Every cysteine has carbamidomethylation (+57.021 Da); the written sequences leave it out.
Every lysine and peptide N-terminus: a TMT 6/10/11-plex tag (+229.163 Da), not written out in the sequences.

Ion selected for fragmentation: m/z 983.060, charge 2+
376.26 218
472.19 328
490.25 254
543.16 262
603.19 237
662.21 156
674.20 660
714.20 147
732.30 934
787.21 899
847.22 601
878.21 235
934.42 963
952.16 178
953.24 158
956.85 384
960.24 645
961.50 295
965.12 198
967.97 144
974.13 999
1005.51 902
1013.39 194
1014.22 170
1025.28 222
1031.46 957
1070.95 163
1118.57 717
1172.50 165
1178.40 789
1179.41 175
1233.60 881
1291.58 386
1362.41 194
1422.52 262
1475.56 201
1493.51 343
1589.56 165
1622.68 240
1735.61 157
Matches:
1. LEAMLFAIDEINK (99%)
PTMs: only the fixed ones; Formula: C84[13C]8H151N17[15N]2O25S; Matched intensity: 84%; Protein match: Metabotropic glutamate receptor 3 (Grm3, Q9QYS2); Protein positions: 69-81; Taxon: Mus musculus; Observed mass: 1964.105 Da; Residues the ladder does not order: none
Fragment annotation: y1 at 376.26, y2 at 490.25, y3 at 603.19, y4 at 732.30, y5 at 847.22, y6 at 960.24, y7 at 1031.46, y8 at 1178.40, y9 at 1291.58, y10 at 1422.52, y11 at 1493.51, y12 at 1622.68, b2 at 472.19, b3 at 543.16, b4 at 674.20, b5 at 787.21, b6 at 934.42, b7 at 1005.51, b8 at 1118.57, b9 at 1233.60, b10 at 1362.41, b11 at 1475.56, b12 at 1589.56, y4-H2O at 714.20, y7-H2O at 1013.39, parent-H2O(2+) at 974.13, y8+i at 1179.41

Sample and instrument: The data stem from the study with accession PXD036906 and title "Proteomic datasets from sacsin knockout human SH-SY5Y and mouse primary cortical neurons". The sample derives from Mus musculus. The peptides come from proteins digested with trypsin. These are CID spectra. Expect fragment mass errors of up to 0.5 m/z.